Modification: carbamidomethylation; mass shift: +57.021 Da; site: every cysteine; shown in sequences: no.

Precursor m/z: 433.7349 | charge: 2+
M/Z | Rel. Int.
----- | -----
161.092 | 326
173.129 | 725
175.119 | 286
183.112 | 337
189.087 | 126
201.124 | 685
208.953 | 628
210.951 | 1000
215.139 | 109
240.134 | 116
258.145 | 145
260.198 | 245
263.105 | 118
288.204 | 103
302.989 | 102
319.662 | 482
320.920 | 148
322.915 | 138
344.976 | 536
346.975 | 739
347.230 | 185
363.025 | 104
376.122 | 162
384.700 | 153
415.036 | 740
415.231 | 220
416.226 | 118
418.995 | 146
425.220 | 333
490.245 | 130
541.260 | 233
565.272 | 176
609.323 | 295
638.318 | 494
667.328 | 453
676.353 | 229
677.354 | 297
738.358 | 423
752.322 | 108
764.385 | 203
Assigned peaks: 260.198 -> y2 +LK | 347.230 -> y3 +S | 609.323 -> y5 +FD | 738.358 -> y6 +E | 258.145 -> b2 +KE | 240.134 -> b2-H2O | 425.220 -> precursor-NH3 2+
Proposed peptide: KEFDSLK (confidence 0.90)
Formula: C39H63N9O13; Precursor error: +0.8 ppm; Intensity explained: 14%; Bonds covered: 4 of 6; From protein: DNA polymerase III subunit gamma/tau (dnaX, O67707); Location: 441-447; Neutral mass: 865.455 Da; Order not fixed by the main ion series: F3-D4, L6-K7

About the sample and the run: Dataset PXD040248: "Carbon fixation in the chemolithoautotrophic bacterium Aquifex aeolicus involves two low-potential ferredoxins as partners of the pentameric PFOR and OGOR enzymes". Sample from Aquifex aeolicus. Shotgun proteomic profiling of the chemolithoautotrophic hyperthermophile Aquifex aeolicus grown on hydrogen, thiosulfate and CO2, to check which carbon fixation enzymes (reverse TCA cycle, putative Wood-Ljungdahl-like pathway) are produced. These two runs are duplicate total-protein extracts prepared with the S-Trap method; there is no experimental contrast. Conditions of this sample: strain: VF5; material: cells; medium: SME mineral medium with thiosulfate under H2/CO2; time: late exponential phase; extract: total protein extract (5% SDS), S-Trap digestion. enzyme=trypsin. Spectra were recorded on Q Exactive using HCD fragmentation.